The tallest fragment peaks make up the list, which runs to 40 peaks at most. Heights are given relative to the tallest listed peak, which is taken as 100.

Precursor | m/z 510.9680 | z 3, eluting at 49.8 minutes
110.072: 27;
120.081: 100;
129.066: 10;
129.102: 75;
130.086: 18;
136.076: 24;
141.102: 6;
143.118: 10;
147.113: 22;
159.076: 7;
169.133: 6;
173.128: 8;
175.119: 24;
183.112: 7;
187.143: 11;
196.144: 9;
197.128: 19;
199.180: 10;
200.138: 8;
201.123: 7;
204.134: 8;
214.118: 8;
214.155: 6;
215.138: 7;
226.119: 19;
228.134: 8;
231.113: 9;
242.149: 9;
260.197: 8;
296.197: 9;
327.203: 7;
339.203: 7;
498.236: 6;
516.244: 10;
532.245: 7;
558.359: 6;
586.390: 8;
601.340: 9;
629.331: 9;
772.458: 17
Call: QFKEILGEVNLLK
Match probability: 90%
Mods: none; Formula: C71H119N17O20; Calculated mass: 1529.8817 Da; Precursor mass error: +0.3 ppm; Explained intensity: 49%; Backbone bonds with an ion: 5 of 12; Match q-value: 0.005; Observed mass: 1529.882 Da
Interpreted peaks:
- y1, 147.11
- y2, 260.20
- y3 2+, 187.14
- y5, 586.39
- y7, 772.46
- y1-H2O, 129.10
- y1-NH3, 130.09
- b4-NH3, 516.24
- b5-NH3, 629.33
- int(VNL), 327.20
- imm(F), 120.08

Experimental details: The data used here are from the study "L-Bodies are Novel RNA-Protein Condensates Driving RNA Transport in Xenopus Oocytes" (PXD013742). The specimen is from Xenopus laevis. Sample details: material: oocyte lysate, cross-linked, size-exclusion void-volume fractions; time: stage II oocyte. Cleavage enzyme: trypsin. Acquired on Q Exactive.